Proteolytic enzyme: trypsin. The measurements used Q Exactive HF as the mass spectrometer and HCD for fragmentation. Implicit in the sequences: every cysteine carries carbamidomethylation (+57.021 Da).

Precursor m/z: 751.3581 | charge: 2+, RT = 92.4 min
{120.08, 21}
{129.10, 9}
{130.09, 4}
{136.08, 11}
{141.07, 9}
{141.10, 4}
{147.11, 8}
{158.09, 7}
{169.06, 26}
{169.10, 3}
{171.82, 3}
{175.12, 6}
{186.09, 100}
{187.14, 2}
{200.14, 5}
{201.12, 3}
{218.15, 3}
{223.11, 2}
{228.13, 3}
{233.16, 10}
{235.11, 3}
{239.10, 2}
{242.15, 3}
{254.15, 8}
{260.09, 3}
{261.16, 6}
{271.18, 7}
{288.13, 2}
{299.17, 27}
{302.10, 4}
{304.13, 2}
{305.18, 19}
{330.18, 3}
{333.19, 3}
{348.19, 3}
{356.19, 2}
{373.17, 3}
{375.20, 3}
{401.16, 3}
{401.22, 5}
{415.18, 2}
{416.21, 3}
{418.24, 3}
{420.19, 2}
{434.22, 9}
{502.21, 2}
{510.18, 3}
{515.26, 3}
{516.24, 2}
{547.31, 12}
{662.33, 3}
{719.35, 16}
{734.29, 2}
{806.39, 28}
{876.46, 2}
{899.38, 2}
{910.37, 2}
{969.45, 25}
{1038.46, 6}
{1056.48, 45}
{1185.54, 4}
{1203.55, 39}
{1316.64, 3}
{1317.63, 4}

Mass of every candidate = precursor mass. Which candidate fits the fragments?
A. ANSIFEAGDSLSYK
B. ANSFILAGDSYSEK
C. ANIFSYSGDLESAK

Choose C, ANIFSYSGDLESAK. Matched b and y ions: 4 for A, 5 for B and 14 for C.

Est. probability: 90%
Fragment annotation: y1 (147.11), y2 (218.15), y3 (305.18), y4 (434.22), y5 (547.31), y6 (662.33), y7 (719.35), y8 (806.39), y9 (969.45), y10 (1056.48), y11 (1203.55), y12 (1316.64), b2 (186.09), b3 (299.17), y1-H2O (129.10), y1-NH3 (130.09), y2-H2O (200.14), y2-NH3 (201.12), y4-H2O (416.21), y10-H2O (1038.46), y11-H2O (1185.54), b2-NH3 (169.06), b5-H2O (515.26), b5-NH3 (516.24), a2 (158.09), a3 (271.18), internal-NI (228.13), internal-IF-CO (233.16), internal-FS (235.11), internal-SGD (260.09), internal-IF (261.16), internal-IFS-H2O (330.18), internal-IFS (348.19), internal-SGDL (373.17), internal-NIF (375.20), internal-GDLE (415.18), imm F (120.08), imm Y (136.08), y12 isotope (1317.63)